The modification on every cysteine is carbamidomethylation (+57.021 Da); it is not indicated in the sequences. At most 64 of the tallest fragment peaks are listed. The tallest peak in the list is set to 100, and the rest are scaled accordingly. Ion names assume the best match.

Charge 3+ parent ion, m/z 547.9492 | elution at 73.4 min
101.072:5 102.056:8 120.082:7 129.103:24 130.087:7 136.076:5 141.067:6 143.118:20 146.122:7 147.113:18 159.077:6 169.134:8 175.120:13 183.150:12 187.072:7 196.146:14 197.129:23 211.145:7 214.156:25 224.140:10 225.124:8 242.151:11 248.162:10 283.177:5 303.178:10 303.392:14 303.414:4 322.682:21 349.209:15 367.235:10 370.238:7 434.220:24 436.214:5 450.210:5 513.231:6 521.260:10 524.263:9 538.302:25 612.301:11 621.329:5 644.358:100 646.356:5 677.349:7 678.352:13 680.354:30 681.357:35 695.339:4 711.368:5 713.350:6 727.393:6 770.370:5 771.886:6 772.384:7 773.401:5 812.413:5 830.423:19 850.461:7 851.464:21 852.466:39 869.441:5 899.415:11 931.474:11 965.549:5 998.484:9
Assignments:
mz,ion
175.120,y1 +R
303.178,y2 +Q
434.220,y3 +M
644.358,y5 +PL
322.682,y5^2
773.401,y6 +E
830.423,y7 +G
931.474,y8 +T
771.886,y14^2
197.129,b2 +VP
612.301,b6
711.368,b7 +V
812.413,b8 +T
869.441,b9 +G
998.484,b10 +E
169.134,a2
283.177,int. PGK
513.231,int. PGKDD
101.072,imm. Q
102.056,imm. E
772.384,y14^2 13C
Assignment: VPGKDDVTGEPLMQR
Estimated confidence: 0.99
Alternative assignments: none in contention
Modifications: none
Formula: C69H116N20O24S
Monoisotopic mass: 1640.8192 Da
Precursor error: +4.0 ppm
Share of listed intensity explained: 38%
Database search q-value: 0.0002
Protein: GTP:AMP phosphotransferase, mitochondrial (Ak3, Q9VGU6)
Protein's organism: Drosophila melanogaster
Precursor neutral mass: 1640.826 Da
Stretches of unproven order: G3-D6, P11-L12

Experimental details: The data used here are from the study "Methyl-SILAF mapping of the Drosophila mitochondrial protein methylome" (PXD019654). Material from Drosophila melanogaster was analysed. Protease for the digest: trypsin. Fragmentation type: HCD.